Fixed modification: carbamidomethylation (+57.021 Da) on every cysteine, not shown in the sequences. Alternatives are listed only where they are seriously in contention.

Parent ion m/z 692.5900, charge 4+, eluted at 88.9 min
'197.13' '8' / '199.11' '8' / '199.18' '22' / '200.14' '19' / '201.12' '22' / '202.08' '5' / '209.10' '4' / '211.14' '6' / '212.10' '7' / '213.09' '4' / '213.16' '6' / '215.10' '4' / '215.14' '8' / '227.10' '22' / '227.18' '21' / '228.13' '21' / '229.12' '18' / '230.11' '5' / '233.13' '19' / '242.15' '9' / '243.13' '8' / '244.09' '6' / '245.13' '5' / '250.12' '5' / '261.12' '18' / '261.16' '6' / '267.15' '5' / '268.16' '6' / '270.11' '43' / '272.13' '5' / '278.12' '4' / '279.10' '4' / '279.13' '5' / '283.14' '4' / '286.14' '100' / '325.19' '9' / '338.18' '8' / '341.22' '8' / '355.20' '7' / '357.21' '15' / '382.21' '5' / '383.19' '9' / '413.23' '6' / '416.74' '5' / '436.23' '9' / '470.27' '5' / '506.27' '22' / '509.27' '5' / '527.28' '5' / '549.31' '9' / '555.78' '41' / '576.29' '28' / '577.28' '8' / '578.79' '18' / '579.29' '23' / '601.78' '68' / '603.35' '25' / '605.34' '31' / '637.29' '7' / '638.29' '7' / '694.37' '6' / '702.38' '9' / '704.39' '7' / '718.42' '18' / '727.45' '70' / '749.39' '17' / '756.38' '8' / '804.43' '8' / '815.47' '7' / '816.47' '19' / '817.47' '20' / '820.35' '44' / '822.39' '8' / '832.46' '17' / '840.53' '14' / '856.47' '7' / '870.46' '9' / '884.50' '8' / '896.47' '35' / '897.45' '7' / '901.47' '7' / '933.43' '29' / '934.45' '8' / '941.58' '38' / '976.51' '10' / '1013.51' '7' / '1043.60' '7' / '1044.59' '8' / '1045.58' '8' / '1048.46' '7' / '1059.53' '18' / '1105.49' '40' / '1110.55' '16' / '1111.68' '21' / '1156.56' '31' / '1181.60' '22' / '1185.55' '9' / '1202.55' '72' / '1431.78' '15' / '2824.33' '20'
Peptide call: GIDVPAVTHVINYDAPGDIEDYTHR
Estimated probability: 90%
Mods: none | Error: +2.2 ppm | Bonds covered: 9 of 24 | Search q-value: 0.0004 | Measured neutral mass: 2766.331 Da | Stretches of unproven order: G1-D3, V4-D14, E20-D21, T23-R25
Fragment ions:
  286.14 b3
  1202.55 y10
  601.78 y10++
  820.35 y6
  270.11 PGD internal
  1105.49 y9
  605.34 PAVTHV internal
  933.43 y7
  576.29 y4
  506.27 PAVTH internal
  383.19 DVPA internal
  338.18 VTH internal
  1048.46 y8
  637.29 y11++
  413.23 y3
  268.16 VPA internal

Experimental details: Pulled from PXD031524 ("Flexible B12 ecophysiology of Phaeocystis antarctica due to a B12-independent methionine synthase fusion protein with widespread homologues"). In terms of species, the sample is from Phaeocystis antarctica. The enzyme used for digestion was trypsin. Data were collected on Q Exactive.